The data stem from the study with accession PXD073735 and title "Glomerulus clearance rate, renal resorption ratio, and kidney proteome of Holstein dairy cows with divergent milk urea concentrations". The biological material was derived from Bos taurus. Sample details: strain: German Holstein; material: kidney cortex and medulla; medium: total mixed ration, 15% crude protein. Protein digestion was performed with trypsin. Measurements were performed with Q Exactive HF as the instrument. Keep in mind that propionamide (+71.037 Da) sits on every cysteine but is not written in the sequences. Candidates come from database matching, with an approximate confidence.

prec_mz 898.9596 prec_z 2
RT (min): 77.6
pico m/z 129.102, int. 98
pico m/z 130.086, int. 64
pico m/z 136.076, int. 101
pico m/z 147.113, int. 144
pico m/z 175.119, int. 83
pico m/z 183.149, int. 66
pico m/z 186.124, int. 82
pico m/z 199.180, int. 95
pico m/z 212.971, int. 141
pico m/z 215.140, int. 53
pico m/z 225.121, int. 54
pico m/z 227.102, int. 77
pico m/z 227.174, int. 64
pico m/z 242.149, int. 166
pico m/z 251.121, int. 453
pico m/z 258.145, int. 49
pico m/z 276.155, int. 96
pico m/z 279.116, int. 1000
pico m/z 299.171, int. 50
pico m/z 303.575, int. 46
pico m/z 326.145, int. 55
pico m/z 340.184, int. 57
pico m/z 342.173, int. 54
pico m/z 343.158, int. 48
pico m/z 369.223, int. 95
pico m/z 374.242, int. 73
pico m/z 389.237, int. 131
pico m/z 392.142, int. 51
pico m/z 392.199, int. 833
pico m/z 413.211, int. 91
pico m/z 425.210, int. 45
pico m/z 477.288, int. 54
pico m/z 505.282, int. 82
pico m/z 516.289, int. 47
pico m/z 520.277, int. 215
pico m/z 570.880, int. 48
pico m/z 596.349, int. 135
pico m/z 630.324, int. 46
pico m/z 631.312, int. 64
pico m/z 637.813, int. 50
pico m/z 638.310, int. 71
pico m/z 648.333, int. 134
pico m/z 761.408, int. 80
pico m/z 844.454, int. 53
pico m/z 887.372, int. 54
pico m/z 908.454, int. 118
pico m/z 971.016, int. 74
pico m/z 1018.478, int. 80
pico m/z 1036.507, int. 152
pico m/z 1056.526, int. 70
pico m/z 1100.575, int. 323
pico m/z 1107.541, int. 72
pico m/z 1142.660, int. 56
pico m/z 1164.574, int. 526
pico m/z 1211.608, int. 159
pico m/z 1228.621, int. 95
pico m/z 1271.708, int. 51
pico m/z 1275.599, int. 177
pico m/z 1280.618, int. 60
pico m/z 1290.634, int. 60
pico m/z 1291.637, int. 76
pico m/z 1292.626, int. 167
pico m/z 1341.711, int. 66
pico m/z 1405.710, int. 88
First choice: MFLLQGAQM[+15.9949]LQMLEK, probability 0.99
Chemical formula: C79H133N19O22S3; Calculated mass: 1795.9035 Da; Precursor error: +0.7 ppm; Neutral mass: 1795.905 Da; Residues the ladder does not order: M1-F2, M9-L10
Ion assignments: y1 +K at 147.113, y2 +E at 276.155, y3 +L at 389.237, y4 +M at 520.277, y5 +Q at 648.333, y7 +M[+15.9949]L at 908.454, y9 +AQ at 1107.541, y10 +G at 1164.574, y11 +Q at 1292.626, y12 +L at 1405.710, b2 +MF at 279.116, b3 +L at 392.199, b4 +L at 505.282, b7 +QGA at 761.408, y1-H2O at 129.102, y1-NH3 at 130.086, y2-H2O at 258.145, y5-H2O at 630.324, y5-NH3 at 631.312, y7-CH4SO at 844.454, y10-CH4SO at 1100.575, y11-NH3 at 1275.599, y11-H2O++ at 637.813, y11-NH3++ at 638.310, y12-CH4SO at 1341.711, b9-H2O at 1018.478, a2 at 251.121, a4 at 477.288, internal-LL-CO at 199.180, internal-LL at 227.174, internal-LQ at 242.149, internal-LQG at 299.171, internal-FLL at 374.242